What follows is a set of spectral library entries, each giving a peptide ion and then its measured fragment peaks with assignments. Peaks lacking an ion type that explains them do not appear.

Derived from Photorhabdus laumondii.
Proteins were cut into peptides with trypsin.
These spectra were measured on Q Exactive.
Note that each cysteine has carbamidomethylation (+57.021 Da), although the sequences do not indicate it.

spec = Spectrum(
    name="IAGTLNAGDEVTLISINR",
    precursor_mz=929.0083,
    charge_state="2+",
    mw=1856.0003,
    mz=[157.134, 175.119, 185.129, 228.135, 230.114, 242.150, 289.162, 299.172, 315.203, 325.187, 343.198, 402.247, 438.272, 489.278, 553.300, 570.324, 602.363, 624.337, 641.360, 715.446, 816.494, 915.563, 1044.606, 1159.632, 1216.655, 1287.693, 1384.714, 1401.736, 1514.818, 1672.894],
    intensity=[7, 11, 14, 10, 9, 8, 13, 8, 9, 30, 29, 9, 10, 74, 12, 6, 27, 8, 8, 19, 42, 22, 24, 19, 100, 54, 9, 71, 19, 5],
    ann=["a2", "y1", "b2", "internal LN", "internal AGT", "b3", "y2", "internal LNA", "a4", "b4-H2O", "b4", "y3", "b5-H2O", "y4", "b6-NH3", "b6", "y5", "b7-NH3", "b7", "y6", "y7", "y8", "y9", "y10", "y11", "y12", "y13-NH3", "y13", "y14", "y16"]
)
How sure: near certain, 99%

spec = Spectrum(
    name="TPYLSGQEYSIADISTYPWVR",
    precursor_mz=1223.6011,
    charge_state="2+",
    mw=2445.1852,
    mz=[171.113, 175.119, 199.108, 233.128, 261.123, 274.187, 344.161, 362.171, 374.208, 402.162, 447.261, 457.247, 460.268, 461.235, 475.256, 540.293, 544.277, 557.320, 562.288, 601.299, 619.310, 646.311, 720.384, 729.358, 747.366, 821.432, 858.398, 876.410, 908.463, 1011.475, 1021.551, 1039.475, 1108.498, 1126.507, 1136.575, 1173.079, 1173.579, 1207.612, 1214.602, 1215.098, 1221.580, 1239.589, 1320.697, 1407.729, 1425.658, 1538.743, 1570.793, 1699.838, 1810.871, 1827.894, 1884.921, 1954.937, 1971.960, 2085.042, 2248.103],
    intensity=[19, 24, 22, 11, 20, 5, 13, 77, 19, 5, 20, 7, 5, 6, 41, 10, 11, 100, 23, 9, 7, 7, 26, 10, 22, 18, 8, 30, 65, 5, 54, 15, 8, 8, 35, 7, 11, 79, 9, 15, 9, 7, 30, 64, 9, 5, 55, 40, 6, 13, 43, 7, 63, 16, 8],
    ann=["a2", "y1", "b2", "internal PY-CO", "internal PY", "y2", "b3-H2O", "b3", "internal PYL", "internal SGQE", "a4", "b4-H2O", "y3", "internal PYLS", "b4", "y4-NH3", "b5-H2O", "y4", "b5", "b6-H2O", "b6", "internal PYLSGQ", "y5", "b7-H2O", "b7", "y6", "b8-H2O", "b8", "y7", "a9", "y8", "b9", "b10-H2O", "b10", "y9", "y20^2", "y20^2 M+1", "y10", "precursor-H2O^2", "precursor-NH3^2", "b11-H2O", "b11", "y11", "y12", "b13", "b14", "y13", "y14", "y15-NH3", "y15", "y16", "y17-NH3", "y17", "y18", "y19"]
)
How sure: near certain, 99%

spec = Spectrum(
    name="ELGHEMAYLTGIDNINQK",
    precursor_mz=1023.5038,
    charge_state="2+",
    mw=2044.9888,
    mz=[147.113, 167.093, 195.088, 257.161, 258.145, 275.171, 286.140, 324.131, 372.188, 389.214, 409.220, 419.204, 437.214, 502.298, 538.264, 548.246, 566.257, 599.311, 616.342, 679.286, 697.298, 731.369, 750.322, 768.334, 873.928, 901.474, 903.403, 913.387, 931.399, 1002.522, 1014.499, 1026.472, 1044.483, 1115.606, 1127.522, 1145.529, 1184.543, 1202.553, 1278.671, 1315.639, 1430.667, 1480.748, 1544.708, 1609.793, 1657.798],
    intensity=[14, 14, 15, 13, 24, 23, 14, 20, 26, 93, 33, 34, 57, 20, 17, 56, 81, 16, 64, 36, 62, 51, 45, 87, 22, 72, 19, 34, 72, 93, 100, 20, 54, 73, 19, 22, 14, 14, 77, 20, 17, 64, 16, 45, 16],
    ann=["y1", "internal GH-CO", "internal GH", "y2-H2O", "y2-NH3", "y2", "internal GID", "internal GHE", "y3-NH3", "y3", "a4", "b4-H2O", "b4", "y4", "a5", "b5-H2O", "b5", "y5-NH3", "y5", "b6-H2O", "b6", "y6", "b7-H2O", "b7", "y15^2", "y8", "a8", "b8-H2O", "b8", "y9", "precursor-H2O^2", "b9-H2O", "b9", "y10", "b10-H2O", "b10", "b11-H2O", "b11", "y11", "b12", "b13", "y13", "b14", "y14", "b15"]
)
How sure: near certain, 99%